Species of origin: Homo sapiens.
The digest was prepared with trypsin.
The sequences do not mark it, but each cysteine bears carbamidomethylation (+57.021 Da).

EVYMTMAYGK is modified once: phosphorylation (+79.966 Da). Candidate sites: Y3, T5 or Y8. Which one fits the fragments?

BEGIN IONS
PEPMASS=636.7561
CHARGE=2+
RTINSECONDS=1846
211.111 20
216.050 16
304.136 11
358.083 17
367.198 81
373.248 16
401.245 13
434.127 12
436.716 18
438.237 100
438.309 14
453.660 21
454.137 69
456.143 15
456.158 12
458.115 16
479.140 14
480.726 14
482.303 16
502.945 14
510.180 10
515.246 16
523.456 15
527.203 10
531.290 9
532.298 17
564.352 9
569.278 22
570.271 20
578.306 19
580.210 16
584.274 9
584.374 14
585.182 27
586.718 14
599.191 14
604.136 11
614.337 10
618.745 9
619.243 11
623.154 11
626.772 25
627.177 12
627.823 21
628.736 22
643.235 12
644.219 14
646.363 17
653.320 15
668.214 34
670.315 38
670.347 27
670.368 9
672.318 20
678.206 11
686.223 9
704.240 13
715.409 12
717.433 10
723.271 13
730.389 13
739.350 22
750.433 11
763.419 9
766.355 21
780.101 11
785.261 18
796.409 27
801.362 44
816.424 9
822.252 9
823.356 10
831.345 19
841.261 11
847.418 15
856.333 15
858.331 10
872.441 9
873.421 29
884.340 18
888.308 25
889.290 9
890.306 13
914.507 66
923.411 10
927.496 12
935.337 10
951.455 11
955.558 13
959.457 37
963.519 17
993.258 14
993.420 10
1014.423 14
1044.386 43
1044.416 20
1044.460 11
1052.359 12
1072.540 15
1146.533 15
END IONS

The evidence from y6+ at 670.315 and y7+ at 801.362 fits Y3 and not T5. Y3, not Y8, is consistent with y3+ at 367.198, y4+ at 438.237 and y7+ at 801.362. The answer is Y3, corresponding to EVY[Phospho]MTMAYGK.

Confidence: 99%
Peak annotations:
211.111,b2-H2O+
367.198,y3+
438.237,y4+
454.137,b3-H2O+
569.278,y5+
585.182,b4-H2O+
670.315,y6+
686.223,b5-H2O+
704.240,b5+
801.362,y7+
888.308,b7-H2O+
1044.386,y8+